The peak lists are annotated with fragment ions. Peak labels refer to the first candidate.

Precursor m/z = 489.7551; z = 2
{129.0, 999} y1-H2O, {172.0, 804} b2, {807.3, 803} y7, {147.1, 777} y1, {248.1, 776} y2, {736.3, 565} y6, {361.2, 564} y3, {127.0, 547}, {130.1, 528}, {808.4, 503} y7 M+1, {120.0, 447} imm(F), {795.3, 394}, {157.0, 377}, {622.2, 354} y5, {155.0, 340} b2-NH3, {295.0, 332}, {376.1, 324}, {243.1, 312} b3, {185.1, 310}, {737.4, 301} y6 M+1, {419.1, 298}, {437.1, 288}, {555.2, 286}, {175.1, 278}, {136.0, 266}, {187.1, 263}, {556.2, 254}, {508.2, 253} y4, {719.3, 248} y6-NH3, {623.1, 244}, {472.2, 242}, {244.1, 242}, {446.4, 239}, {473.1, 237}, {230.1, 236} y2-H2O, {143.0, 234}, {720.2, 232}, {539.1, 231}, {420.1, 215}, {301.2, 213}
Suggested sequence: GNANNFLTK - 0.99
Modified residues: none
Mass error: +2.7 ppm
Share of listed intensity explained: 54%
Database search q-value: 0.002
Order not shown by the fragments: G1-N2

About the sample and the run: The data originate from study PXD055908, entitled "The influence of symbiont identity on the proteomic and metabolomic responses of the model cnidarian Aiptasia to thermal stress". organism=Exaiptasia diaphana. Sample details: material: host tissue fraction (symbionts removed). Digestion: trypsin. Measured on Orbitrap Fusion Lumos (HCD). The fragment scans are low resolution (about ±0.5 m/z).